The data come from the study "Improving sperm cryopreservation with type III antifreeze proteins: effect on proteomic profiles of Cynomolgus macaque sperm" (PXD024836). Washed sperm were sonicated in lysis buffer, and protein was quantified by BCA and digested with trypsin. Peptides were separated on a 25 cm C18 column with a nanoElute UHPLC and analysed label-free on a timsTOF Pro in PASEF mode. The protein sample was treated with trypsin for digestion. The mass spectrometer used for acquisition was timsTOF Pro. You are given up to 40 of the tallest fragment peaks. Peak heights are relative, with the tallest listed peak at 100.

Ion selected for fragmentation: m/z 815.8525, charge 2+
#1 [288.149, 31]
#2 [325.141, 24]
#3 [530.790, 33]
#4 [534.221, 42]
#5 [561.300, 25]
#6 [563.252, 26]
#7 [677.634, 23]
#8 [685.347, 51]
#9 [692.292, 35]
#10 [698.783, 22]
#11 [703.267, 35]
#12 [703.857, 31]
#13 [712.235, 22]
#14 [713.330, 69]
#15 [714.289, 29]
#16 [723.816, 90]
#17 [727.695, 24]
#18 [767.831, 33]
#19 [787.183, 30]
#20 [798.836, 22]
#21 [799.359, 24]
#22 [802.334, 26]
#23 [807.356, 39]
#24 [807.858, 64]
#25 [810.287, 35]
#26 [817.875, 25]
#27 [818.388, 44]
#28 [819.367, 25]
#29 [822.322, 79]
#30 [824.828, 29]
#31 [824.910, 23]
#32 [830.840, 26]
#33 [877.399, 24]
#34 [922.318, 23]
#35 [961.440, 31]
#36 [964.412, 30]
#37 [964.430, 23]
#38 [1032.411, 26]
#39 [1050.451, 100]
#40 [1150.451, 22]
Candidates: {"QSTYTSSYPRPPSC(cam)": "45%"}
Precursor neutral mass: 1629.690 Da
Annotated peaks: 563.252: b5-H2O | 713.330: y6 | 807.356: prec-NH3^2 | 807.858: prec-NH3^2 13C | 1050.451: y9